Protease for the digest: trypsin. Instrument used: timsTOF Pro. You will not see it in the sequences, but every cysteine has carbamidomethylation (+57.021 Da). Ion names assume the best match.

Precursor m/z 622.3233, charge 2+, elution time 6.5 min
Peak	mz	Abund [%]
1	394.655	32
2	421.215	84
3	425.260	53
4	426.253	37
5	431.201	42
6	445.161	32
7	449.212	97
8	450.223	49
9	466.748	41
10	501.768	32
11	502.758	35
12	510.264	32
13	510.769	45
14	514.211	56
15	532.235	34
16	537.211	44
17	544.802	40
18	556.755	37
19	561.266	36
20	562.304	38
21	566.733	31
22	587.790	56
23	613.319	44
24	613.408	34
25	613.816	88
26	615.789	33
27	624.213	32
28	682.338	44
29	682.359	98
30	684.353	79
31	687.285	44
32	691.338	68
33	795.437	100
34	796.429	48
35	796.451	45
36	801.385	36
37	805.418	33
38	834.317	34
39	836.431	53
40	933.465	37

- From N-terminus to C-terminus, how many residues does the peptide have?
  The peptide has 10 residues.

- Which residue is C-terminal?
  Arginine, symbol R.

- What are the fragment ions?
  425.26 (y3 +LHR), 682.36 (y5 +EQ), 795.44 (y6 +L), 510.26 (y8(2+) +SH), 449.21 (b4), 562.30 (b5 +L), 691.34 (b6 +E), 466.75 (b8(2+) +QL), 501.77 (y8-17(2+)), 431.20 (b4-18), 801.39 (b7-18), 421.22 (a4), 613.32 (prec-18(2+)), 613.82 (prec-17(2+))

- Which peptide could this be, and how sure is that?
  [Gln->pyro-Glu]-QISHLEQLHR [0.99]

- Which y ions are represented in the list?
  y3, y5, y6 and y8.

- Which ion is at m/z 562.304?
  The ion at m/z 562.304 is b5, corresponding to the first 5 residues (QISHL), charge 1+.

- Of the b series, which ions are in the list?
  b4, b5, b6 and b8.

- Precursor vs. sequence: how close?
  Referenced to the computed m/z of 622.3307, the error is -11.9 ppm.